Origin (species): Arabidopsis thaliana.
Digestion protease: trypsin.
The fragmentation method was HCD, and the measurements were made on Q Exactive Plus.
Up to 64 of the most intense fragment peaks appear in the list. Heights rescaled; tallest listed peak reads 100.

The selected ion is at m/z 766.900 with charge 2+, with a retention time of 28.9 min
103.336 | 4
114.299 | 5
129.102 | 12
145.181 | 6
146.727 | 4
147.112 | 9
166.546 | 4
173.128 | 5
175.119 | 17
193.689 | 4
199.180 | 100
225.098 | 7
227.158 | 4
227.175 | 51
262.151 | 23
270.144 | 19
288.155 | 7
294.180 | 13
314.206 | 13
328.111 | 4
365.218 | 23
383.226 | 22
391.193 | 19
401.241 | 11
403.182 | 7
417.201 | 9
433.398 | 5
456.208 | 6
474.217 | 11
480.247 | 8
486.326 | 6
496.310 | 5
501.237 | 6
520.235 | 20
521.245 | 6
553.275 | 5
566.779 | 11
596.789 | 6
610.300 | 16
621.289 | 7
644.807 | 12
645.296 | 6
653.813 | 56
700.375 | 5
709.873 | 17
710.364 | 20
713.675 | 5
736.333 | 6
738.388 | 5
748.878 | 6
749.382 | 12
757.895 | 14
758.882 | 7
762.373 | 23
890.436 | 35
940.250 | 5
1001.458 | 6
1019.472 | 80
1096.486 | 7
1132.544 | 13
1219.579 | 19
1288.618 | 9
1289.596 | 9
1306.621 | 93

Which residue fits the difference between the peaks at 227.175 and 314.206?
Spacing 87.031 -> serine (S), residue mass 87.032.

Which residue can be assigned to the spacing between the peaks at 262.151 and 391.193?
The gap equals 129.042 and corresponds to glutamate (E), which has a residue mass of 129.043.

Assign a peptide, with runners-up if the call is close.
IISSIEQK(+114.04)EESR
How sure: 99%

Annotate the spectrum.
175.12 [y1] | 262.15 [y2] | 391.19 [y3] | 520.24 [y4] | 762.37 [y5] | 890.44 [y6] | 1019.47 [y7] | 1132.54 [y8] | 566.78 [y8^2] | 1219.58 [y9] | 610.30 [y9^2] | 1306.62 [y10] | 653.81 [y10^2] | 710.36 [y11^2] | 227.18 [b2] | 314.21 [b3] | 401.24 [b4] | 1001.46 [y7-18] | 501.24 [y7-18^2] | 1288.62 [y10-18] | 1289.60 [y10-17] | 644.81 [y10-18^2] | 645.30 [y10-17^2] | 383.23 [b4-18] | 496.31 [b5-18] | 199.18 [a2] | 757.90 [parent-18^2] | 270.14 [int. ISS-18] | 288.16 [int. ISS] | 417.20 [int. SSIE]